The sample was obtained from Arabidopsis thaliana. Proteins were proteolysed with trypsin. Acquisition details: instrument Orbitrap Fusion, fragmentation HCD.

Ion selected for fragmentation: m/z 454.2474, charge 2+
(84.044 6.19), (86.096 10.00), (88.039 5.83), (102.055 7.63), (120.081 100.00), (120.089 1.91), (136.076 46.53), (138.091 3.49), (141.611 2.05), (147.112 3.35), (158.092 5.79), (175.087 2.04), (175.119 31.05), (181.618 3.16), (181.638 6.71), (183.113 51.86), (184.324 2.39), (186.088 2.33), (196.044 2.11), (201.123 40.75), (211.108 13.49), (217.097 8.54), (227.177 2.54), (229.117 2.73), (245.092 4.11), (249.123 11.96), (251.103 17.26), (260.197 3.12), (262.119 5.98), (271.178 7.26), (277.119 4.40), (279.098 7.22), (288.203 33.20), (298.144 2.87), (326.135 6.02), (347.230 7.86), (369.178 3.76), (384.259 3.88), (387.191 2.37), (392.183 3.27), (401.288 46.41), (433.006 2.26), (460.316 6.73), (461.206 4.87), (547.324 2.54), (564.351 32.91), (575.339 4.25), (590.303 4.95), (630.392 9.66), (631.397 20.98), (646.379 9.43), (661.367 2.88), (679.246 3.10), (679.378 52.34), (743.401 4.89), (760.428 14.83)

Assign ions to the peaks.
y1 +K: 147.11
y2 +L: 260.20
y3 +S: 347.23
y4 +I: 460.32
y5 +D: 575.34
y6 +A: 646.38
y7 +N: 760.43
b2 +FN: 262.12
y7-NH3: 743.40
b2-NH3: 245.09
ADIS internal: 387.19
imm L/I: 86.10
imm D: 88.04
imm F: 120.08

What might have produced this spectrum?
FNADISLK
Confidence: very high, 98%
Alternatives: none close

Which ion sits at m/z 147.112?
m/z 147.112 is labelled y1, which refers to the last residue (K), charge 1+.

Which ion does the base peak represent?
m/z 120.081 is labelled imm F, which refers to the immonium ion of phenylalanine.